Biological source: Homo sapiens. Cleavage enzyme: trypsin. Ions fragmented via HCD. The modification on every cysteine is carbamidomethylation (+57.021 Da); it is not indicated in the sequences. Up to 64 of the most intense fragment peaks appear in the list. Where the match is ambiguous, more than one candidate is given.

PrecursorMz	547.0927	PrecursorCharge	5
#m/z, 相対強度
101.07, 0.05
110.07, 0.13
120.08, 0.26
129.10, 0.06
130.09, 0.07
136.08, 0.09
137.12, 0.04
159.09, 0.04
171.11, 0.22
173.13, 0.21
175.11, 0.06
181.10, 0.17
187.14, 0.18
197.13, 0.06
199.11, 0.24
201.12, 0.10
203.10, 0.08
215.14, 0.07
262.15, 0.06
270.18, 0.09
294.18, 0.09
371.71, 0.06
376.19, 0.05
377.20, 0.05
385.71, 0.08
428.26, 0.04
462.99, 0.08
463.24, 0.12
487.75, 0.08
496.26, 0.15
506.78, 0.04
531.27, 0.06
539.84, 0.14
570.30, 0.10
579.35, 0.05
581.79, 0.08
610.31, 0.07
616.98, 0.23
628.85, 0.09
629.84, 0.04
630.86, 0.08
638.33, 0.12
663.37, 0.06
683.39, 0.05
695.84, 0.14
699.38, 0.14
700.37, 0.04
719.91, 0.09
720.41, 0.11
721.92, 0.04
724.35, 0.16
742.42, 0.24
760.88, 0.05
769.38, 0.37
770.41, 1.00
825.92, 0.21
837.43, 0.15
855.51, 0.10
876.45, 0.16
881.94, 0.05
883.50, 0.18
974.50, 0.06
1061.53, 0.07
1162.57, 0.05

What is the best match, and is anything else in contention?
TVLRDNAIPTIFDLTSHLNNPHSR
Certainty: 99%
Not ruled out: n/a

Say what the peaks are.
Imm-H 110.07
Imm-F 120.08
internal PT-CO 171.11
a2 173.13
internal PT-H2O 181.10
internal TI-CO 187.14
internal TI-H2O 197.13
internal PT 199.11
b2 201.12
internal TI 215.14
y2 262.15
internal IFD 376.19
b7-NH3^2 377.20
b7^2 385.71
y8^2 487.75
y4 496.26
y9^2 531.27
y10^2 581.79
y5 610.31
y16^3 616.98
y11^2 638.33
y12^2 695.84
b6 699.38
y6 724.35
a7 742.42
y13^2 769.38
b7 770.41
y14^2 825.92
y7 837.43
y15^2 876.45
b8 883.50
y8 974.50
y9 1061.53
y10 1162.57